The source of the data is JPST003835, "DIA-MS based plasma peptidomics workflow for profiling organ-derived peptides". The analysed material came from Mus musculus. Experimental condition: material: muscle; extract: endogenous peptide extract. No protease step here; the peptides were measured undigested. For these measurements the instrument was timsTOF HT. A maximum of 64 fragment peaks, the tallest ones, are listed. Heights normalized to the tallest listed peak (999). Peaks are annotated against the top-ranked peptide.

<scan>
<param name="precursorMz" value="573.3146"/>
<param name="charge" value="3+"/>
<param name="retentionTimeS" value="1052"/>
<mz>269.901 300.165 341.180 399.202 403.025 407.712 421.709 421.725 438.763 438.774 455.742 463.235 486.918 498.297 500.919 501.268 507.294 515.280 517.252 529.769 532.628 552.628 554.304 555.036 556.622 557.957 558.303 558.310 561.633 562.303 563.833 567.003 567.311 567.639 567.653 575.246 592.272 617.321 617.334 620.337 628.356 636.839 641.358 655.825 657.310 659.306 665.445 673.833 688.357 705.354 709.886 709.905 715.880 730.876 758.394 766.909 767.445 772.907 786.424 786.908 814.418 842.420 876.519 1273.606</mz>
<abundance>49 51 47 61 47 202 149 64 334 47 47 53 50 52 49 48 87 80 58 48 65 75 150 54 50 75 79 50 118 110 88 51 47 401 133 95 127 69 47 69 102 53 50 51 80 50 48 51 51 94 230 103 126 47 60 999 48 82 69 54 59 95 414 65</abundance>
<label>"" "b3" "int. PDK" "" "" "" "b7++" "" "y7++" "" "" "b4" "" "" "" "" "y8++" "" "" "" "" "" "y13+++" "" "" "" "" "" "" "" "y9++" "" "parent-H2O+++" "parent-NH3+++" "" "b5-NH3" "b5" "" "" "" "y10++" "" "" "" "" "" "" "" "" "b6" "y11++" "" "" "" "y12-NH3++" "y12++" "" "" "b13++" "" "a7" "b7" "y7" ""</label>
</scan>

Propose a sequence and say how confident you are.
GKNYELHPDKYILK
Confidence: near certain